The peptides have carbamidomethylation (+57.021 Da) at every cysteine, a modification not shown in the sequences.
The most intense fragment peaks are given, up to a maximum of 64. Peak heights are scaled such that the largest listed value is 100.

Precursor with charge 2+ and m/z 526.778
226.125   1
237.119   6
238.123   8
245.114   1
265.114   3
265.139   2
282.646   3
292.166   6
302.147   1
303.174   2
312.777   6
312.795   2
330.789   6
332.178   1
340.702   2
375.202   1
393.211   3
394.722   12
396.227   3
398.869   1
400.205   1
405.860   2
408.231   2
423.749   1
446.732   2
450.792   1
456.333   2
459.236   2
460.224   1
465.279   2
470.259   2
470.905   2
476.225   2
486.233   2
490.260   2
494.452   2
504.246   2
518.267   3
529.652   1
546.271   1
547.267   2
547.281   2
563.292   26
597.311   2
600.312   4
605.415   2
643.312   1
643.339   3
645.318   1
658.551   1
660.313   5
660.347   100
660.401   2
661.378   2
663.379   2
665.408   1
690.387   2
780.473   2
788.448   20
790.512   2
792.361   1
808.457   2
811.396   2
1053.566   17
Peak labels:
* 303.174 = y3 +GAR
* 563.292 = y5 +PY
* 660.347 = y6 +P
* 788.448 = y7 +K
* 394.722 = y7²⁺
* 265.114 = b2 +TY
* 393.211 = b3 +K
* 490.260 = b4 +P
* 546.271 = y5-NH3
* 643.312 = y6-NH3
* 375.202 = b3-H2O
* 237.119 = a2
* 518.267 = parent-NH3²⁺
* 292.166 = internal-YK
* 486.233 = internal-PPYGA
Top candidate: TYKPPYGAR 95%
PTMs: none
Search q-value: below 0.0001
Protein: DNA-directed RNA polymerase subunit beta' (rpoC, Q9AAU1)
Neutral mass: 1051.541 Da
Termini: one end was not made by the enzyme

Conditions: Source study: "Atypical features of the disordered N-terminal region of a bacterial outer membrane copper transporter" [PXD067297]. Taxon: Caulobacter vibrioides NA1000. Conditions of this sample: strain: NA1000; medium: PYE. Peptides were produced with trypsin as the protease. For these measurements the instrument was timsTOF Pro.